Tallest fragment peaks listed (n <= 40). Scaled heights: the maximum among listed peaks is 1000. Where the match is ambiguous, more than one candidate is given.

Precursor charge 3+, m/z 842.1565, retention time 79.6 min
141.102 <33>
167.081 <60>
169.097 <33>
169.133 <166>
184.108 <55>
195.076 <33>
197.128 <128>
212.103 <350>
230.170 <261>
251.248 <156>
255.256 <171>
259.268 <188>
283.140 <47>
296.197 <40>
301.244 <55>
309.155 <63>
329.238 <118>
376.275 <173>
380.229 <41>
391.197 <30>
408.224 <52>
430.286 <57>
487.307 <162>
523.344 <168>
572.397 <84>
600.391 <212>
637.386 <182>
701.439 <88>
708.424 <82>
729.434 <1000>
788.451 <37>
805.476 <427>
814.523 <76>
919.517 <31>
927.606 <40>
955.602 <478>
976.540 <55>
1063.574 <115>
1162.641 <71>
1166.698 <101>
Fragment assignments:
* 376.275 = y1
* 523.344 = y2
* 637.386 = y3
* 708.424 = y4
* 805.476 = y5
* 919.517 = y6
* 976.540 = y7
* 1063.574 = y8
* 1162.641 = y9
* 329.238 = b1
* 430.286 = b2
* 487.307 = b3
* 600.391 = b4
* 729.434 = b5
* 955.602 = b7
* 1166.698 = b9
* 788.451 = y5-NH3
* 301.244 = a1
* 572.397 = a4
* 701.439 = a5
* 927.606 = a7
* 141.102 = int(PA-CO)
* 169.097 = int(PA)
* 169.133 = int(PV-CO)
* 184.108 = int(PN-CO)
* 197.128 = int(PV)
* 212.103 = int(PN)
* 283.140 = int(NPA)
* 296.197 = int(PVV)
* 309.155 = int(PNP)
* 408.224 = int(PNPV)
* 230.170 = intact tag
Rank 1: (tmt)-VTGIEILPNPVVSGNPANFK(tmt) (confident, 99%)
PTMs: a TMT 6/10/11-plex tag on the N-terminus and a TMT 6/10/11-plex tag on K20; Monoisotopic mass: 2523.4467 Da; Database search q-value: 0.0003; Species: Pisum sativum; Precursor neutral mass: 2523.448 Da

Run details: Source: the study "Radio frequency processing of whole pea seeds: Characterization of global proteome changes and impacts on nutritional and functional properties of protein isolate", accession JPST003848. The sample was obtained from Lathyrus oleraceus subsp. oleraceus. Sample conditions: material: seed protein isolate. The peptides come from proteins digested with trypsin. Instrument used: Q Exactive.